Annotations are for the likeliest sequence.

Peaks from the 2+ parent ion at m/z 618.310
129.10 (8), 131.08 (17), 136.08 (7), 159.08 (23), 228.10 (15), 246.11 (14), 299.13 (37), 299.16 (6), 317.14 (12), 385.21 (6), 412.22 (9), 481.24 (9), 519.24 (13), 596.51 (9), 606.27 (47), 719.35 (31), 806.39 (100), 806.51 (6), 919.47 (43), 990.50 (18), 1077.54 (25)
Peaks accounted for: y5 (519.24), y6 (606.27), y7 (719.35), y8 (806.39), y9 (919.47), y10 (990.50), y11 (1077.54), b2 (159.08), b3 (246.11), b4 (317.14), y1-H2O (129.10), b3-H2O (228.10), b4-H2O (299.13), b5-H2O (412.22), a2 (131.08)
Peptide: SASALSISGGEEK
Posterior probability: 99%
Modifications: none | Molecular formula: C50H86N14O22 | Matched intensity: 91% | Bonds covered: 7 of 12 | Order not shown by the fragments: S1-A2, G9-K13

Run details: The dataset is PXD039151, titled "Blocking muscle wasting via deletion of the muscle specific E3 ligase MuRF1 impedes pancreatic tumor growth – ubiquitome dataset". The sample was taken from Mus musculus. Sample details: material: tibialis anterior muscle (pooled); extract: diGly (K-ε-GG) ubiquitin remnant peptide enrichment. Enzymatic digestion was performed using trypsin. Acquisition details: instrument Orbitrap Fusion Lumos, fragmentation HCD.